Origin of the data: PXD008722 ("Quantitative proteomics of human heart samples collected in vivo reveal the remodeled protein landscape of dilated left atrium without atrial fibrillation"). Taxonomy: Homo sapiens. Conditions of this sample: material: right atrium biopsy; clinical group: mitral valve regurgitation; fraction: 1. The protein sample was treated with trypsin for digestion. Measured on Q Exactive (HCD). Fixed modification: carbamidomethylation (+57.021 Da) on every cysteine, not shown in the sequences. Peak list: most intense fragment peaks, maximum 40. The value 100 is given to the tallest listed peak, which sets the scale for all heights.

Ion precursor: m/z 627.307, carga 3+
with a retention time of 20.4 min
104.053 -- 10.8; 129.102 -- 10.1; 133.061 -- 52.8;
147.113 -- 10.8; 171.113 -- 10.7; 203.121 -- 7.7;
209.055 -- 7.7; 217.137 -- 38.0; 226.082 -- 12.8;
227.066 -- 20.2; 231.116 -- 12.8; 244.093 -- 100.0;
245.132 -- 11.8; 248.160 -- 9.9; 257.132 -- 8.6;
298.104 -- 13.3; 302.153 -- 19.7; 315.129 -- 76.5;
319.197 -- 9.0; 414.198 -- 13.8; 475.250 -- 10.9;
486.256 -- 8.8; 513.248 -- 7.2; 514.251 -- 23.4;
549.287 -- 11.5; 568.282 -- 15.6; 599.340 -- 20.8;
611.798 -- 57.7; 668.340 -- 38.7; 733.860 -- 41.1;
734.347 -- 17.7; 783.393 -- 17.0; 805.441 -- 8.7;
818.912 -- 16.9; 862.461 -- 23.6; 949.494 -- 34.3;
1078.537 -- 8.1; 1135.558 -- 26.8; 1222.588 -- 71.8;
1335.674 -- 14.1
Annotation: 147.113 [y1 +K] | 248.160 [y2 +T] | 319.197 [y3 +A] | 549.287 [y5 +TE] | 805.441 [y8 +AGK] | 862.461 [y9 +G] | 949.494 [y10 +S] | 475.250 [y10^2] | 1078.537 [y11 +E] | 1135.558 [y12 +G] | 568.282 [y12^2] | 1222.588 [y13 +S] | 611.798 [y13^2] | 1335.674 [y14 +I] | 668.340 [y14^2] | 733.860 [y15^2 +M] | 783.393 [y16^2 +V] | 818.912 [y17^2 +A] | 244.093 [b2 +DQ] | 315.129 [b3 +A] | 414.198 [b4 +V] | 129.102 [y1-H2O] | 226.082 [b2-H2O] | 227.066 [b2-NH3] | 298.104 [b3-NH3] | 171.113 [int AV] | 203.121 [int VM-CO] | 217.137 [int MI-CO] | 231.116 [int VM] | 245.132 [int MI] | 302.153 [int AVM] | 104.053 [immonium M]
Best match: DQAVMISGESGAGKTEATK (99%)
Modifications: none | Calculated monoisotopic mass: 1878.8993 Da | Share of listed intensity explained: 84% | Bond coverage: 14 of 18 | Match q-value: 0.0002 | Observed mass: 1878.899 Da